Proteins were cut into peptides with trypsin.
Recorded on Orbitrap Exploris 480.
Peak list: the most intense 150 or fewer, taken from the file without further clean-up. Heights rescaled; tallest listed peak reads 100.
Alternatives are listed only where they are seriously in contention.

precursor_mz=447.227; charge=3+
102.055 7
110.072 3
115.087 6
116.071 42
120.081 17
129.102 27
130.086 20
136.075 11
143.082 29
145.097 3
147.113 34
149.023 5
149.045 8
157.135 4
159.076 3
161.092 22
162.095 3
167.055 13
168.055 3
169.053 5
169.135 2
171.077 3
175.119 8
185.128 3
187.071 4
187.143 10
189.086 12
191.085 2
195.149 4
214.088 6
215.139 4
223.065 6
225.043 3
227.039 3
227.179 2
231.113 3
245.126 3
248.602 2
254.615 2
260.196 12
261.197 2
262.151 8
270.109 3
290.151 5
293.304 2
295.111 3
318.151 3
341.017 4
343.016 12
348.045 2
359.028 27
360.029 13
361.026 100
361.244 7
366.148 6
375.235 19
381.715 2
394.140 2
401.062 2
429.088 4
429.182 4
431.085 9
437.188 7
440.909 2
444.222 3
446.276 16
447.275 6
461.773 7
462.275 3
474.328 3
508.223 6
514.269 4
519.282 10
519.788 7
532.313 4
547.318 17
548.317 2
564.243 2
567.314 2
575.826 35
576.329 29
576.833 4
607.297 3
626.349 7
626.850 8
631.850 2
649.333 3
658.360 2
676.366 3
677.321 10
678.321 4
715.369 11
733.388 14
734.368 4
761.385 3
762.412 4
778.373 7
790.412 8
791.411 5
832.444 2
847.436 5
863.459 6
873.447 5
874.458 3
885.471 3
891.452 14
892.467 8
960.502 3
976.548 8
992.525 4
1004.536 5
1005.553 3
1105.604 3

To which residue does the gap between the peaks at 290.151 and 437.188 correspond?
The gap is 147.037, which matches methionine (M) with oxidation, residue mass 147.035.

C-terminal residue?
Arginine, R.

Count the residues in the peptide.
The peptide is 13 residues long.

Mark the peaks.
102.055 [imm E] | 115.087 [a2] | 120.081 [imm F] | 143.082 [b2] | 175.119 [y1] | 245.126 [y2-NH3] | 262.151 [y2] | 290.151 [b3] | 375.235 [y3] | 437.188 [b4] | 444.222 [b5-CH4SO] | 508.223 [b5] | 547.318 [y5] | 548.317 [y5 iso1] | 607.297 [b6] | 658.360 [y6-H2O] | 676.366 [y6] | 715.369 [y7-H2O] | 733.388 [y7] | 832.444 [y8] | 885.471 [y9-H2O]

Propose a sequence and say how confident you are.
AAFM(+15.99)AVGETALSR - near certain

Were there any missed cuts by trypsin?
It has none.

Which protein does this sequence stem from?
Sideroflexin FSF1 (FSF1, Q12029), residues 226 to 238.

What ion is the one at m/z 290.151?
The ion b3 accounts for m/z 290.151: the first 3 residues (AAF), charge 1+.